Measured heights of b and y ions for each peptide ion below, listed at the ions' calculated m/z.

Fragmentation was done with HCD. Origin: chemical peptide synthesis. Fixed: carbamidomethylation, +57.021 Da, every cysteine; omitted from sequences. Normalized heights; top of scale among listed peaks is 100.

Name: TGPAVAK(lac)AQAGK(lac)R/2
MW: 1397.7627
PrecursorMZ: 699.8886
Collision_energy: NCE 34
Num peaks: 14
175.119 30 y(1)
256.129 18 b(3)
327.166 24 b(4)
375.235 3 y(2)
426.235 9 b(5)
432.257 8 y(3)
503.294 10 y(4)
620.854 12 y(11)^2
631.352 13 y(5)
702.389 37 y(6)
902.505 40 y(7)
973.543 100 y(8)
1072.611 27 y(9)
1143.648 11 y(10)

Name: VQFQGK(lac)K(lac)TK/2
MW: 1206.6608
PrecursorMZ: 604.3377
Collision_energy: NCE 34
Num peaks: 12
147.113 10 y(1)
228.134 51 b(2)
248.160 7 y(2)
375.203 6 b(3)
417.240 2 y(6)^2
448.277 24 y(3)
490.774 2 y(7)^2
648.393 7 y(4)
705.414 53 y(5)
833.473 19 y(6)
980.541 100 y(7)
1108.600 2 y(8)

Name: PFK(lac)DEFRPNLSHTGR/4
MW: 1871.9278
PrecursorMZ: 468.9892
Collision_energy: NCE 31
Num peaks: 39
175.119 34 y(1)
232.140 20 y(2)
235.627 26 y(4)^2
245.128 23 b(2)
279.143 8 y(5)^2
280.639 2 b(4)^2
294.491 2 y(8)^3
333.188 63 y(3)
335.685 7 y(6)^2
363.850 3 b(8)^3
395.548 23 y(10)^3
418.695 4 b(6)^2
438.562 8 y(11)^3
441.233 14 y(8)^2
445.245 9 b(3)
468.570 3 b(11)^3
470.247 52 y(4)
476.904 15 y(12)^3
496.745 3 b(7)^2
543.609 53 y(13)^3
557.279 30 y(5)
560.271 15 b(4)
566.946 5 b(14)^3
592.632 16 y(14)^3
592.818 23 y(10)^2
602.293 44 b(9)^2
657.339 23 y(11)^2
658.835 17 b(10)^2
670.363 3 y(6)
689.314 8 b(5)
702.351 13 b(11)^2
714.853 100 y(12)^2
770.881 1 b(12)^2
784.406 2 y(7)
814.911 17 y(13)^2
881.459 4 y(8)
992.484 2 b(7)
1089.536 1 b(8)
1203.579 1 b(9)

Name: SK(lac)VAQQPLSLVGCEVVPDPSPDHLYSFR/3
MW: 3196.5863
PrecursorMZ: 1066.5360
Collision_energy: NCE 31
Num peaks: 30
175.119 48 y(1)
205.113 3 y(3)^2
288.155 100 b(2)
322.187 5 y(2)
387.224 42 b(3)
406.219 1 b(7)^2
409.219 10 y(3)
458.261 25 b(4)
469.230 4 y(7)^2
517.756 7 y(8)^2
561.272 5 y(9)^2
562.819 2 b(10)^2
586.320 12 b(5)
609.799 17 y(10)^2
685.367 6 y(5)
715.839 18 y(12)^2
720.879 4 b(13)^2
1011.547 1 b(9)
1124.631 2 b(10)
1131.078 1 b(21)^2
1218.590 45 y(10)
1257.121 2 b(23)^2
1306.644 4 y(23)^2
1395.194 3 b(25)^2
1406.192 2 y(25)^2
1430.670 15 y(12)
1440.752 4 b(13)
1512.245 2 b(27)^2
1529.738 6 y(13)
1628.807 5 y(14)

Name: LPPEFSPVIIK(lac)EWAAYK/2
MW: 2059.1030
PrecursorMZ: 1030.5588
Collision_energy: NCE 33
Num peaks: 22
147.113 21 y(1)
211.144 39 b(2)
308.197 5 b(3)
310.176 23 y(2)
381.213 22 y(3)
452.250 17 y(4)
584.308 9 b(5)
638.330 27 y(5)
671.340 8 b(6)
767.372 26 y(6)
867.461 23 b(8)
875.974 6 b(15)^2
925.490 7 y(15)^2
967.488 29 y(7)
974.017 100 y(16)^2
980.545 49 b(9)
1080.572 22 y(8)
1193.656 19 y(9)
1389.778 59 y(11)
1476.810 23 y(12)
1623.878 18 y(13)
1849.974 44 y(15)

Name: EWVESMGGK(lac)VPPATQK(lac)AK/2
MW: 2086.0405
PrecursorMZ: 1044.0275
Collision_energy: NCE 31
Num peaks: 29
147.113 3 y(1)
218.150 2 y(2)
316.129 13 b(2)
415.198 8 b(3)
418.266 2 y(3)
544.240 5 b(4)
546.325 1 y(4)
631.272 3 b(5)
647.372 4 y(5)
685.326 2 b(12)^2
762.313 3 b(6)
815.462 5 y(7)
876.356 2 b(8)
912.515 100 y(8)
935.456 1 b(16)^2
979.506 1 y(17)^2
1011.583 15 y(9)
1076.472 4 b(9)
1175.540 5 b(10)
1211.699 2 y(10)
1268.721 5 y(11)
1325.742 10 y(12)
1456.783 4 y(13)
1541.730 1 b(14)
1543.815 2 y(14)
1669.789 1 b(15)
1672.857 1 y(15)
1771.926 1 y(16)
1869.905 1 b(16)

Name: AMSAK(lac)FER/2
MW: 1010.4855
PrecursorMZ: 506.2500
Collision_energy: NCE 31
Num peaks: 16
175.119 19 y(1)
203.085 25 b(2)
290.117 7 b(3)
304.162 6 y(2)
326.177 7 y(4)^2
361.154 1 b(4)
361.695 3 y(5)^2
405.211 4 y(6)^2
451.230 23 y(3)
470.731 3 y(7)^2
561.270 1 b(5)
651.346 26 y(4)
708.339 1 b(6)
722.383 19 y(5)
809.415 100 y(6)
940.456 3 y(7)